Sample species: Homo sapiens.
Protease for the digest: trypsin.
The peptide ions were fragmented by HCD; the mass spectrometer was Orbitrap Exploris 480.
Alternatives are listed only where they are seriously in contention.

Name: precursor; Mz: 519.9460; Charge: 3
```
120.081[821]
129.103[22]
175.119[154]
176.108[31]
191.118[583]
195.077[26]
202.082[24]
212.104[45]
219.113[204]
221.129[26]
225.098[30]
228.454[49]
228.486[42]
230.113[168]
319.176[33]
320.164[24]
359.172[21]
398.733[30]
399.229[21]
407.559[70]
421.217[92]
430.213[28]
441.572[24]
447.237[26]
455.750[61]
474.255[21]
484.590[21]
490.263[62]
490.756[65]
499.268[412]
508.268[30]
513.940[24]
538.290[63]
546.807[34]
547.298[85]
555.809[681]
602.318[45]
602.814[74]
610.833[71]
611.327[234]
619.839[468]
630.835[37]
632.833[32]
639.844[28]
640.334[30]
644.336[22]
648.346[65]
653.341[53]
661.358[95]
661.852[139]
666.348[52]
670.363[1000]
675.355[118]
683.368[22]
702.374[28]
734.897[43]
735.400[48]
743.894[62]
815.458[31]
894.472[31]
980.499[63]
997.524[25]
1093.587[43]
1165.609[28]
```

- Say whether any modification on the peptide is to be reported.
  No, nothing to report.

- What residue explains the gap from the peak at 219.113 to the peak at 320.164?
  For a gap of 101.051, the match is threonine (T), with residue mass 101.048.

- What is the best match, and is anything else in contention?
  1. AFTQLSNLQSHRR (0.99)

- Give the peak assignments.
  175.119 -> y1 | 683.368 -> y5 | 398.733 -> y6^2 | 455.750 -> y7^2 | 997.524 -> y8 | 499.268 -> y8^2 | 555.809 -> y9^2 | 619.839 -> y10^2 | 670.363 -> y11^2 | 743.894 -> y12^2 | 219.113 -> b2 | 320.164 -> b3 | 538.290 -> y4-NH3 | 666.348 -> y5-NH3 | 447.237 -> y7-NH3^2 | 980.499 -> y8-NH3 | 490.263 -> y8-H2O^2 | 490.756 -> y8-NH3^2 | 1093.587 -> y9-NH3 | 546.807 -> y9-H2O^2 | 547.298 -> y9-NH3^2 | 610.833 -> y10-H2O^2 | 611.327 -> y10-NH3^2 | 661.358 -> y11-H2O^2 | 661.852 -> y11-NH3^2 | 734.897 -> y12-H2O^2 | 430.213 -> b4-H2O | 191.118 -> a2 | 513.940 -> prec-H2O^3 | 202.082 -> int(SN) | 212.104 -> int(TQ-H2O) | 225.098 -> int(SH) | 230.113 -> int(TQ) | 120.081 -> F immonium | 735.400 -> y12-H2O^2 M+1

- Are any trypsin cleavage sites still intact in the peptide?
  Count: 1. Location: after R12.

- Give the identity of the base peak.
  It is y11^2 at m/z 670.363: the last 11 residues (TQLSNLQSHRR), charge 2+.